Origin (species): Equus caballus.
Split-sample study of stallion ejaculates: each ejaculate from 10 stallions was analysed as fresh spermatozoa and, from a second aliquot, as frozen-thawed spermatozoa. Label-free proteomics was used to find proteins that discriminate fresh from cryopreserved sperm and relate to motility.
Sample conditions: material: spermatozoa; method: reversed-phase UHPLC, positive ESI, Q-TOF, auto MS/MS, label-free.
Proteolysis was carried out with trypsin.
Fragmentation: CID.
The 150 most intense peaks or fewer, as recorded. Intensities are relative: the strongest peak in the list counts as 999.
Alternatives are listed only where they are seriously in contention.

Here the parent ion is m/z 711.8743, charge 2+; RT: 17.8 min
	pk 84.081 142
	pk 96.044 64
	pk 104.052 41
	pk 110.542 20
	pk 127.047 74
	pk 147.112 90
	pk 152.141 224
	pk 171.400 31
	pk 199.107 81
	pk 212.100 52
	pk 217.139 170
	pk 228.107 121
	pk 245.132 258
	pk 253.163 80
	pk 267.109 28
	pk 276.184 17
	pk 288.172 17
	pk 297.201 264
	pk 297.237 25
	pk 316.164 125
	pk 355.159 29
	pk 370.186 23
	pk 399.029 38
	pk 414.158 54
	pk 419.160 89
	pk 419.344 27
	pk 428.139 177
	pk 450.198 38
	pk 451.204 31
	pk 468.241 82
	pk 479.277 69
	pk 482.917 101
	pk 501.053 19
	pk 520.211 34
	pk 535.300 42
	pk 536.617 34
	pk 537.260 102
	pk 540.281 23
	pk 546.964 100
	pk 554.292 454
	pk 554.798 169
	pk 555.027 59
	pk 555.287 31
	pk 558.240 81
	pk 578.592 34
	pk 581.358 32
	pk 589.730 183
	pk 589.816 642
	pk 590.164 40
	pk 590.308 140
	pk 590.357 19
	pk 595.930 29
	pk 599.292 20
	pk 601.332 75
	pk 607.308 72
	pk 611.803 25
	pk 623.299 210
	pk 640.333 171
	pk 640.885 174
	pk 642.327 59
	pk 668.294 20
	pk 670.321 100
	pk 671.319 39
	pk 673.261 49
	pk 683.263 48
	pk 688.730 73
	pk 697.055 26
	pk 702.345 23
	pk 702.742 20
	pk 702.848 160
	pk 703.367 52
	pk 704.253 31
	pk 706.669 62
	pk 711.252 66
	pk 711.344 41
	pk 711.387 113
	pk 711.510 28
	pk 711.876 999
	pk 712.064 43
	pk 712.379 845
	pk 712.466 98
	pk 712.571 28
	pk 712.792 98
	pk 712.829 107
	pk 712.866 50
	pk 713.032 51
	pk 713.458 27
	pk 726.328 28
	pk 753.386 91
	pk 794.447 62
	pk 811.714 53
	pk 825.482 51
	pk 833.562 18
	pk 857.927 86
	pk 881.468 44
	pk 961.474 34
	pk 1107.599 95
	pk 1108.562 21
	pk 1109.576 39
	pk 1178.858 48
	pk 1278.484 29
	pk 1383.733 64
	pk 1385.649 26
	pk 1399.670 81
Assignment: MLAPEGALNIHEK [very high]
Molecular formula: C62H103N17O19S
Calculated monoisotopic mass: 1421.7337 Da
Share of listed intensity explained: 47%
Backbone bonds with an ion: 7 of 12
Labelled peaks: 84.081 [Imm-K-NH3], 104.052 [Imm-M], 147.112 [y(1)], 217.139 [a(2)], 245.132 [b(2)], 288.172 [a(3)], 316.164 [b(3)], 355.159 [int. APEG], 468.241 [int. PEGAL], 554.292 [y(10)^2], 554.798 [y(10)^2+i], 589.816 [y(11)^2], 599.292 [b(6)], 640.333 [y(5)], 642.327 [a(7)], 670.321 [b(7)], 671.319 [b(7)+i], 703.367 [parent-NH3^2], 711.876 [parent^2], 712.379 [parent^2+i], 881.468 [y(8)], 1107.599 [y(10)]